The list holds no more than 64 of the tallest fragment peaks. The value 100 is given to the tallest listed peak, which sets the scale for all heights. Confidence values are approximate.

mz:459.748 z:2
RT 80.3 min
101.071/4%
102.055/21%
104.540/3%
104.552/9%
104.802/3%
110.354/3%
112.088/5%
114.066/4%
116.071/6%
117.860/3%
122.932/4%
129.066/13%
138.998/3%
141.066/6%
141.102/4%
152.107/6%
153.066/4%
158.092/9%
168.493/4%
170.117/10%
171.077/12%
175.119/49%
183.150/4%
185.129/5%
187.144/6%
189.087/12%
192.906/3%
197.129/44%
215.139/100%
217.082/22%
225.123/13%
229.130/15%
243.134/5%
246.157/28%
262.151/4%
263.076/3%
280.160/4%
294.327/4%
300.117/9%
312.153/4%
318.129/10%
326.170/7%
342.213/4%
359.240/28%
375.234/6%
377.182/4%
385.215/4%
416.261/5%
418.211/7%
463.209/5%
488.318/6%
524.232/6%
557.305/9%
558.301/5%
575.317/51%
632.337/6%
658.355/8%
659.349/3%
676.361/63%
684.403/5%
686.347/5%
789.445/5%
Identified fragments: 175.119 [y1 +R]; 246.157 [y2 +A]; 359.240 [y3 +L]; 575.317 [y5 +DT]; 676.361 [y6 +T]; 789.445 [y7 +L]; 243.134 [b2 +EL]; 158.092 [y1-NH3]; 229.130 [y2-NH3]; 342.213 [y3-NH3]; 557.305 [y5-H2O]; 658.355 [y6-H2O]; 225.123 [b2-H2O]; 326.170 [b3-H2O]; 102.055 [a1]; 215.139 [a2]; 185.129 [int. LA]; 189.087 [int. TD-CO]; 217.082 [int. TD]; 300.117 [int. TDT-H2O]; 318.129 [int. TDT]; 112.088 [immonium R-NH3]
Peptide candidates:
1) ELTDTLAR | secure, 99%
Modifications: none
Calculated monoisotopic mass: 917.4818 Da
Backbone bonds with an ion: 6 of 7
Protein match: ABC transporter, substrate-binding protein, family 7 (L490_2798, A0ABR4RKG5)
Residues: 270-277
Measured neutral mass: 917.481 Da

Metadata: Sample source (organism): Bordetella bronchiseptica. The sample: material: cells; medium: Stainer-Scholte medium. Enzymatic digestion was performed using trypsin. MS instrument: Q Exactive.